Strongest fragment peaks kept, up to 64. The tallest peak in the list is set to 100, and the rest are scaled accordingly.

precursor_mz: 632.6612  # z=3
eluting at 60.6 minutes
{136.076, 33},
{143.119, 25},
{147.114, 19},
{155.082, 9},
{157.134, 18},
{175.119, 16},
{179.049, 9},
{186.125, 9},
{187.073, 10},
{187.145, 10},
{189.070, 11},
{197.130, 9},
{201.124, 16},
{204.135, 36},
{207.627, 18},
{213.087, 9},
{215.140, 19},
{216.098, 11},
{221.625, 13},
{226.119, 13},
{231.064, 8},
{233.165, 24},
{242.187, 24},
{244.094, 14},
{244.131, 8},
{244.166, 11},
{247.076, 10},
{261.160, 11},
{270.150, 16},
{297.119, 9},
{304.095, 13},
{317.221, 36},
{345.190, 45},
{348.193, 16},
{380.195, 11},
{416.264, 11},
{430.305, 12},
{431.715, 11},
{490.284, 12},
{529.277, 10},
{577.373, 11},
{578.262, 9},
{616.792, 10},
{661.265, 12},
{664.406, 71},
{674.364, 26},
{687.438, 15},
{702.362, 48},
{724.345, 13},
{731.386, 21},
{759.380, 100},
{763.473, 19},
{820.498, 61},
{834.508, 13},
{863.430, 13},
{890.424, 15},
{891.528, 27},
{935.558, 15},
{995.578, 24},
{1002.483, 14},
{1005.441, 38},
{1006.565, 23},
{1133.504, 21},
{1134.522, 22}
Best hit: RTSPPYGMDAGVSFILGK
Est. probability: 0.99
Monoisotopic mass: 1894.9611 Da
Mass error: +0.3 ppm
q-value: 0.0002
Residues whose order the peaks leave open: R1-S3
Annotation:
{136.076, 33} <immonium Y>,
{143.119, 25} <unassigned>,
{147.114, 19} <y1>,
{155.082, 9} <unassigned>,
{157.134, 18} <unassigned>,
{175.119, 16} <unassigned>,
{179.049, 9} <unassigned>,
{186.125, 9} <y2-H2O>,
{187.073, 10} <int(DA)>,
{187.145, 10} <unassigned>,
{189.070, 11} <int(GM)>,
{197.130, 9} <unassigned>,
{201.124, 16} <unassigned>,
{204.135, 36} <y2>,
{207.627, 18} <unassigned>,
{213.087, 9} <unassigned>,
{215.140, 19} <unassigned>,
{216.098, 11} <unassigned>,
{221.625, 13} <b4++>,
{226.119, 13} <int(GVS-H2O)>,
{231.064, 8} <unassigned>,
{233.165, 24} <int(FI-CO)>,
{242.187, 24} <unassigned>,
{244.094, 14} <int(DAG)>,
{244.131, 8} <int(GVS)>,
{244.166, 11} <unassigned>,
{247.076, 10} <int(MD)>,
{261.160, 11} <int(FI)>,
{270.150, 16} <b5++>,
{297.119, 9} <unassigned>,
{304.095, 13} <int(GMD)>,
{317.221, 36} <y3>,
{345.190, 45} <b3>,
{348.193, 16} <int(SFI)>,
{380.195, 11} <b7++>,
{416.264, 11} <unassigned>,
{430.305, 12} <y4>,
{431.715, 11} <unassigned>,
{490.284, 12} <unassigned>,
{529.277, 10} <unassigned>,
{577.373, 11} <y5>,
{578.262, 9} <unassigned>,
{616.792, 10} <b12++>,
{661.265, 12} <int(PPYGMD)>,
{664.406, 71} <y6>,
{674.364, 26} <a6>,
{687.438, 15} <unassigned>,
{702.362, 48} <b6>,
{724.345, 13} <unassigned>,
{731.386, 21} <a7>,
{759.380, 100} <b7>,
{763.473, 19} <y7>,
{820.498, 61} <y8>,
{834.508, 13} <unassigned>,
{863.430, 13} <unassigned>,
{890.424, 15} <b8>,
{891.528, 27} <y9>,
{935.558, 15} <unassigned>,
{995.578, 24} <unassigned>,
{1002.483, 14} <unassigned>,
{1005.441, 38} <b9>,
{1006.565, 23} <y10>,
{1133.504, 21} <b11>,
{1134.522, 22} <unassigned>

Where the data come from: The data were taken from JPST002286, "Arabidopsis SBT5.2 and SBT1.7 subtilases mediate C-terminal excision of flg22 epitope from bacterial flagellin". Experimental condition: organism: Arabidopsis thaliana; strain: Columbia; material: submerged culture medium; genotype: wild type; medium: B5 liquid medium with 1% sucrose; extract: Lys-C/trypsin digest. Proteins were digested with trypsin. These are HCD spectra acquired on Q Exactive.